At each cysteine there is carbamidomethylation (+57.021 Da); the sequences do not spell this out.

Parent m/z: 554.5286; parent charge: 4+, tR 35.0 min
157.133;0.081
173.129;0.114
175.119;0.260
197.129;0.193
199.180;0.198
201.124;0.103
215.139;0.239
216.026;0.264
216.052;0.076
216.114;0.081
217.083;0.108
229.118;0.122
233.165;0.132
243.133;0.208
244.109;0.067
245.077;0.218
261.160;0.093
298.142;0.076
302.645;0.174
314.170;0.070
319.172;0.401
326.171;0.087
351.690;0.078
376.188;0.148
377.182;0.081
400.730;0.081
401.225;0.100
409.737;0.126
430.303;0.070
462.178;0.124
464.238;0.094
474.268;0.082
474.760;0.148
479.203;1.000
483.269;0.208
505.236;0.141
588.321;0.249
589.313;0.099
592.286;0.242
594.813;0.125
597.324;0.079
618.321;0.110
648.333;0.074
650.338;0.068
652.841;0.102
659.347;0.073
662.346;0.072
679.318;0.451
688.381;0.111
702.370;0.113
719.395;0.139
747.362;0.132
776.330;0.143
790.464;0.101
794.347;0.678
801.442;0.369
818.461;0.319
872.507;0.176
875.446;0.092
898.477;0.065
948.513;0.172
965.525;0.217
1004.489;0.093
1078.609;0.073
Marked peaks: 175.12 y1; 319.17 y3; 479.20 y4; 592.29 y5; 679.32 y6; 794.35 y7; 719.40 b6; 818.46 b7; 409.74 b7^2; 965.53 b8; 483.27 b8^2; 1078.61 b9; 597.32 b10^2; 462.18 y4-NH3; 776.33 y7-H2O; 702.37 b6-NH3; 351.69 b6-NH3^2; 801.44 b7-NH3; 400.73 b7-H2O^2; 401.23 b7-NH3^2; 948.51 b8-NH3; 474.27 b8-H2O^2; 474.76 b8-NH3^2; 588.32 b10-H2O^2; 652.84 b11-H2O^2; 790.46 a7; 173.13 int. SI-CO; 201.12 int. SI; 217.08 int. DE-CO; 229.12 int. ID; 233.17 int. FI-CO; 245.08 int. DE; 261.16 int. FI; 376.19 int. FID
Leading candidate: QHRPSIVFIDEVDSLCGSR
How sure: near certain, 99%
Modifications: only the fixed ones; Monoisotopic mass: 2214.0852 Da; Precursor error: +0.1 ppm; Intensity explained: 67%; Cleavages seen: 11 of 18; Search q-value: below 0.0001; Taxon: Echinococcus multilocularis; Measured neutral mass: 2214.085 Da

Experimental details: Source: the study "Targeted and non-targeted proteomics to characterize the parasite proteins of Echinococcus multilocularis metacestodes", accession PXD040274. Sampled organism(s): Echinococcus multilocularis. Recorded for this sample: material: metacestode vesicle tissue; method: nanoLC C18, Q Exactive, data-dependent label-free. Digestion of the proteins employed trypsin. The experiment used HCD for fragmentation.